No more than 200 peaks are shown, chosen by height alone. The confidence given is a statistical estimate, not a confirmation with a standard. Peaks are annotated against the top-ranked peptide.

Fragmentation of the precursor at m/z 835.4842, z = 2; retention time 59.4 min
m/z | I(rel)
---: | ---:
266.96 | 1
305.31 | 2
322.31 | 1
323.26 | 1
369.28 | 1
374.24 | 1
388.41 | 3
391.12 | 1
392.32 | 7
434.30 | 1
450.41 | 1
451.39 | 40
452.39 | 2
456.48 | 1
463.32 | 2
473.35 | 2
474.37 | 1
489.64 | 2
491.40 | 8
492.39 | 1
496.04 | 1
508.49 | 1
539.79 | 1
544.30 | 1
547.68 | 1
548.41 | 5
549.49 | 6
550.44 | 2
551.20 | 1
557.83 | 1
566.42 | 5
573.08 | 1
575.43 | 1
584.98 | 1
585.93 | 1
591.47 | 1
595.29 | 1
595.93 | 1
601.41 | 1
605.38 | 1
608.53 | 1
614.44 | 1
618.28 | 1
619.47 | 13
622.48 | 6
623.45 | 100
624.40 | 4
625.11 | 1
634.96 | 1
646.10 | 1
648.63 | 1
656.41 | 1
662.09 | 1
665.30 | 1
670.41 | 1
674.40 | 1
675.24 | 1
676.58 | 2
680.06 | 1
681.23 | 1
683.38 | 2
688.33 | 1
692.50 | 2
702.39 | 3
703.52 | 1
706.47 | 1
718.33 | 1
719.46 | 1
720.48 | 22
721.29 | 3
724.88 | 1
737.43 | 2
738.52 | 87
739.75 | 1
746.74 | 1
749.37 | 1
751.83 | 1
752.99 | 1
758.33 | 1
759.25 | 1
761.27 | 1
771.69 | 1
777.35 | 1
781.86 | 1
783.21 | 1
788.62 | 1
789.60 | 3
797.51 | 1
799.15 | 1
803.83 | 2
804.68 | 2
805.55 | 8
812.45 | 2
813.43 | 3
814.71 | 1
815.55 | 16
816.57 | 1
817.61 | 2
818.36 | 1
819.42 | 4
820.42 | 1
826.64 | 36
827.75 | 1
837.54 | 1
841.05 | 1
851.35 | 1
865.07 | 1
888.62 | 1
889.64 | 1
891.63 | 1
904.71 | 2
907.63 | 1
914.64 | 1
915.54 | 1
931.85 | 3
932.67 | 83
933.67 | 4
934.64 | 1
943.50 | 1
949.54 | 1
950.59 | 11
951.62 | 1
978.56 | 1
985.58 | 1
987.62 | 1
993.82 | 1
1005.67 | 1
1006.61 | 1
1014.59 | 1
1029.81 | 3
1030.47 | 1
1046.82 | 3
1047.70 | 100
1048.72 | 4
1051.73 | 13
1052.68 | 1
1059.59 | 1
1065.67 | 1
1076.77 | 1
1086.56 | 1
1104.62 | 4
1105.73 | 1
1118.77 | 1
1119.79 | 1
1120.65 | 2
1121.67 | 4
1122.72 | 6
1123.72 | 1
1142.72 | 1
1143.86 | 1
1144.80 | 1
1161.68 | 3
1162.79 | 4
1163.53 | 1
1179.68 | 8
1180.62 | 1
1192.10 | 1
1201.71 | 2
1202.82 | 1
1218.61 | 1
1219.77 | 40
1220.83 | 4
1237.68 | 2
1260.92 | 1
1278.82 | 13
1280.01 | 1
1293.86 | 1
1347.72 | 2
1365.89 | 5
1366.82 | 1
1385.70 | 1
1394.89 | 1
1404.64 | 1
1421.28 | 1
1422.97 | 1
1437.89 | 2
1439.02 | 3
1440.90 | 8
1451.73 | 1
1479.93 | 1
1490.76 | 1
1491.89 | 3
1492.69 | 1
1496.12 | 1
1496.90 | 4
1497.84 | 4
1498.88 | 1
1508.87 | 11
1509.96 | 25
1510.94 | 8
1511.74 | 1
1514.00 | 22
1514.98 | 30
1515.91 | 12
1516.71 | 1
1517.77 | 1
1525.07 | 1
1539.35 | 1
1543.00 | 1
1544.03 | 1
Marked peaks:
| m/z | ion |
|---|---|
| 451.39 | y1 |
| 566.42 | y2 |
| 623.45 | y3 |
| 738.52 | y4 |
| 950.59 | y6 |
| 1051.73 | y7 |
| 1179.68 | y8 |
| 1278.82 | y9 |
| 392.32 | b1 |
| 491.40 | b2 |
| 619.47 | b3 |
| 720.48 | b4 |
| 932.67 | b6 |
| 1047.70 | b7 |
| 1104.62 | b8 |
| 1219.77 | b9 |
| 548.41 | y2-H2O |
| 549.49 | y2-NH3 |
| 1161.68 | y8-H2O |
| 1162.79 | y8-NH3 |
| 702.39 | b4-H2O |
| 815.55 | b5-H2O |
| 1029.81 | b7-H2O |
| 692.50 | a4 |
| 805.55 | a5 |
| 904.71 | a6 |
| 826.64 | precursor-H2O++ |
| 452.39 | y1 isotope |
| 492.39 | b2 isotope |
| 550.44 | y2-NH3 isotope |
| 624.40 | y3 isotope |
| 721.29 | b4 isotope |
| 951.62 | y6 isotope |
| 1048.72 | b7 isotope |
| 1052.68 | y7 isotope |
| 1105.73 | b8 isotope |
| 1180.62 | y8 isotope |
| 1220.83 | b9 isotope |
| 1280.01 | y9 isotope |
Hits:
1) (tmtpro)-SVQTLVDGDK(tmtpro) (secure, 99%)
PTMs: a TMTpro tag on the N-terminus and a TMTpro tag on K10 | Chemical formula: C60[13C]14H126N14[15N]4O24 | Theoretical neutral mass: 1668.9543 Da | Precursor error: -0.3 ppm | Explained intensity: 70% | Backbone bonds with an ion: 8 of 9 | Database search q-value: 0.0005 | Protein: Triosephosphate isomerase (tpiA, A0A5P2BBC6) | Residues: 53-62 | Precursor neutral mass: 1668.954 Da

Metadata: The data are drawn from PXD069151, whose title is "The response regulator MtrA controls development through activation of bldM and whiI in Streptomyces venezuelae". The sample under study is from Streptomyces venezuelae. Experimental condition: strain: NRRL B-65442; material: mycelium from agar colonies; time: 5 days; mixed channels: wild type and mtrA deletion, each on MYM agar and R2YE agar; genome: NZ_CP018074.1. The proteins underwent trypsin digestion. The instrument in this experiment was Orbitrap Eclipse; ions were fragmented by CID. Fragment masses are of low resolution, good to about 0.5 m/z.